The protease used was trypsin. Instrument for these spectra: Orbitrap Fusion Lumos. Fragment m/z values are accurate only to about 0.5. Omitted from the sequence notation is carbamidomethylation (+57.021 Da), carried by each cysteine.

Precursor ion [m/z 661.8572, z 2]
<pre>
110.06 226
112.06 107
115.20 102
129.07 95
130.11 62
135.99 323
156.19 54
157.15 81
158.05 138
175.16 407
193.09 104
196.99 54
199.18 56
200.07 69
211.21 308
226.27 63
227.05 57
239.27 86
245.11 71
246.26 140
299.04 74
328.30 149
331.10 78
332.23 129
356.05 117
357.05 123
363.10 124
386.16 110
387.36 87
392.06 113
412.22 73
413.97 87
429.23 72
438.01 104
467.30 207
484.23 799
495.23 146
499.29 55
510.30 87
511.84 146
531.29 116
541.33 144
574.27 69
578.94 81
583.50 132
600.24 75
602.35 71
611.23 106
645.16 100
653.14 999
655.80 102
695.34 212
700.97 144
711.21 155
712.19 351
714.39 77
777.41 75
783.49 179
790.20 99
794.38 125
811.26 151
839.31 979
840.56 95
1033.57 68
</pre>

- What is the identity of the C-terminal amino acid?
  Arginine, symbol R.

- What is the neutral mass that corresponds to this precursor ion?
  The calculation (m/z − 1.00728) × 2 returns 1321.700 Da.

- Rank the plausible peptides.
  RVLDVEVYSSR 99%

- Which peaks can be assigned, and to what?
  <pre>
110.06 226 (?)
112.06 107 (?)
115.20 102 (?)
129.07 95 (a1+)
130.11 62 (?)
135.99 323 (imm Y)
156.19 54 (?)
157.15 81 (y1-H2O+)
158.05 138 (y1-NH3+)
175.16 407 (y1+)
193.09 104 (?)
196.99 54 (?)
199.18 56 (?)
200.07 69 (?)
211.21 308 (?)
226.27 63 (?)
227.05 57 (?)
239.27 86 (?)
245.11 71 (y2-NH3+)
246.26 140 (?)
299.04 74 (?)
328.30 149 (?)
331.10 78 (y3-H2O+)
332.23 129 (?)
356.05 117 (?)
357.05 123 (?)
363.10 124 (?)
386.16 110 (?)
387.36 87 (?)
392.06 113 (?)
412.22 73 (?)
413.97 87 (?)
429.23 72 (?)
438.01 104 (?)
467.30 207 (b4-NH3+)
484.23 799 (b4+)
495.23 146 (?)
499.29 55 (?)
510.30 87 (?)
511.84 146 (?)
531.29 116 (b9++)
541.33 144 (?)
574.27 69 (?)
578.94 81 (?)
583.50 132 (?)
600.24 75 (?)
602.35 71 (?)
611.23 106 (y5+)
645.16 100 (?)
653.14 999 (precursor-H2O++)
655.80 102 (?)
695.34 212 (b6-NH3+)
700.97 144 (?)
711.21 155 (?)
712.19 351 (b6+)
714.39 77 (?)
777.41 75 (?)
783.49 179 (?)
790.20 99 (?)
794.38 125 (b7-NH3+)
811.26 151 (b7+)
839.31 979 (y7+)
840.56 95 (?)
1033.57 68 (a9+)
</pre>

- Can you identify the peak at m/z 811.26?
  It is b7+ at m/z 811.26: the first 7 residues (RVLDVEV), charge 1+.

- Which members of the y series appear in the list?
  y1, y5 and y7.

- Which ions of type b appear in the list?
  b4, b6, b7 and b9.